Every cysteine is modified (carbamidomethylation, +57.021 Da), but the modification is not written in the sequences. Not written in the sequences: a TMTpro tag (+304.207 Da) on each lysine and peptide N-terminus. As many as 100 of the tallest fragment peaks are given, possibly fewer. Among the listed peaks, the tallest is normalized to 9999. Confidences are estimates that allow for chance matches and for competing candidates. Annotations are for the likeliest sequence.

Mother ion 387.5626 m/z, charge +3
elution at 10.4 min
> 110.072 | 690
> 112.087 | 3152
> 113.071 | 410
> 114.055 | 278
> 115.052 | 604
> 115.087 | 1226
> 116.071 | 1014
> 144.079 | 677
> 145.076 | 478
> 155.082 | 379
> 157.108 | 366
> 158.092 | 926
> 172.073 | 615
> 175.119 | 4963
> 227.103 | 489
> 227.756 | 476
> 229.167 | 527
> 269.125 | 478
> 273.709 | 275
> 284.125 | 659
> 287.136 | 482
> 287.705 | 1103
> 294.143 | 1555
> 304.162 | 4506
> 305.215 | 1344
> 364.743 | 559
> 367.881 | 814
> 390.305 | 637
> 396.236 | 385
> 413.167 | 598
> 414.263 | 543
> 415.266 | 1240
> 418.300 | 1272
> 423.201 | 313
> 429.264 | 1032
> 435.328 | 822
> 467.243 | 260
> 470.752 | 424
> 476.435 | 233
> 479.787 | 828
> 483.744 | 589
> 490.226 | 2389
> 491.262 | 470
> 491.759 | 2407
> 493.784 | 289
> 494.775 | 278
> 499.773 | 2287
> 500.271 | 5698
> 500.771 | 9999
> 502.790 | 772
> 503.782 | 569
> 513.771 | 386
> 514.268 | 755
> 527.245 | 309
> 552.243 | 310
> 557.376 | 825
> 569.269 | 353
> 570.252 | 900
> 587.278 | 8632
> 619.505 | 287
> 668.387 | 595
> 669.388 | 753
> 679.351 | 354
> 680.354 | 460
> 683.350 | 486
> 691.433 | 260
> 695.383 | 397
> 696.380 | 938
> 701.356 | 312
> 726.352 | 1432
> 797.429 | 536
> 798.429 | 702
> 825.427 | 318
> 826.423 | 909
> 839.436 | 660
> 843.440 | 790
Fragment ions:
y1+ 175.119
y2+ 304.162
y4+ 490.226
y5+ 587.278
y5++ 294.143
b1+ 418.300
b2++ 287.705
b4++ 364.743
b5++ 429.264
b6++ 493.784
y1-H2O+ 157.108
y1-NH3+ 158.092
y2-NH3+ 287.136
y5-H2O+ 569.269
y5-NH3+ 570.252
y6-NH3+ 726.352
b2-NH3+ 557.376
a1+ 390.305
PGE internal 284.125
PGEE internal 413.167
R-NH3 immonium 112.087
whole tag 305.215
Assignment: LRPGEER, probability 0.99
PTMs: only the fixed ones | Elemental formula: C43[13C]7H86N14[15N]2O15 | Theoretical neutral mass: 1159.6634 Da | Mass error: +2.2 ppm | Explained intensity: 44% | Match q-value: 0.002 | Source protein: Integrin beta-4 (ITGB4, P16144) | Position in protein: 110-116 | Residues the ladder does not order: none

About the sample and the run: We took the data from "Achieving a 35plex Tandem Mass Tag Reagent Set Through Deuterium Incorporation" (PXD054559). Organism of origin: Homo sapiens. Protease: trypsin. MS/MS fragmentation: HCD.